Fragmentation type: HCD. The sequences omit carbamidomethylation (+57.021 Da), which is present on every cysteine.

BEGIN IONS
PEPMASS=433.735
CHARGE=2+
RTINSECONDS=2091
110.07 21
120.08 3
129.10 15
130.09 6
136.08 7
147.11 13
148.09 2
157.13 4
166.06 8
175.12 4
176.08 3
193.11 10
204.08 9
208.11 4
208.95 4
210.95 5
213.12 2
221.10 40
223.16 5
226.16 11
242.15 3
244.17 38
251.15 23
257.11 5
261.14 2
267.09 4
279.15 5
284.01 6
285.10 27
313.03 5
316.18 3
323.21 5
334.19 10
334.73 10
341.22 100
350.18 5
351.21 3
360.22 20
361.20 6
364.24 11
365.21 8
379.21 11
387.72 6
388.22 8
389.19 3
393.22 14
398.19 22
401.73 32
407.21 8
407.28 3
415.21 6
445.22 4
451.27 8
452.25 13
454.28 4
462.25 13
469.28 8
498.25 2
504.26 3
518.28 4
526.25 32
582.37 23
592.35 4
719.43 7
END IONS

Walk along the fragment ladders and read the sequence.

Given a precursor m/z of 433.735 and a charge of 2+, the neutral mass equals 865.455 Da.

Stepping through the y ions from the C-terminus, beginning from water plus a proton (19.018):
y1 147.11: +128.09 = K
y2 244.17: +97.06 = P
y3 341.22: +97.05 = P
y4 469.28: +128.06 = Q
y5 582.37: +113.09 = L/I
y6 719.43: +137.06 = H
The whole peptide (MH+) lies 147.03 above the last y ion, matching M(+15.99)

b series from the N-terminal end, starting value H+ (1.007):
b2 285.10: +284.09 = a gap that fits H + M(+15.99) (order open)
b3 398.19: +113.09 = L/I
b4 526.25: +128.06 = Q
The last b ion falls 322.20 short of MH+ minus water, which corresponds to a stretch that the mass alone does not identify

Match: M[Oxidation]HIQPPK, calculated mass 865.448 Da. Caveat: nothing in these steps tells L from I.

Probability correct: 99%
Annotation: {"y_3": 341.22, "b_2-64": 221.10, "y_2": 244.17, "parent-64(2+)": 401.73, "b_4": 526.25, "b_2": 285.10, "y_5": 582.37, "internal HI": 251.15, "b_3": 398.19, "immonium H": 110.07, "y_6(2+)": 360.22, "y_1-18": 129.10, "y_4-17": 452.25, "y_1": 147.11, "b_4-64": 462.25, "y_2-18": 226.16, "internal HIQ": 379.21, "b_3-64": 334.19, "y_4": 469.28, "y_4-18": 451.27, "y_6": 719.43, "y_1-17": 130.09, "y_3-18": 323.21, "internal HI-28": 223.16, "a_2": 257.11, "b_2-18": 267.09, "internal IQ": 242.15, "a_4": 498.25}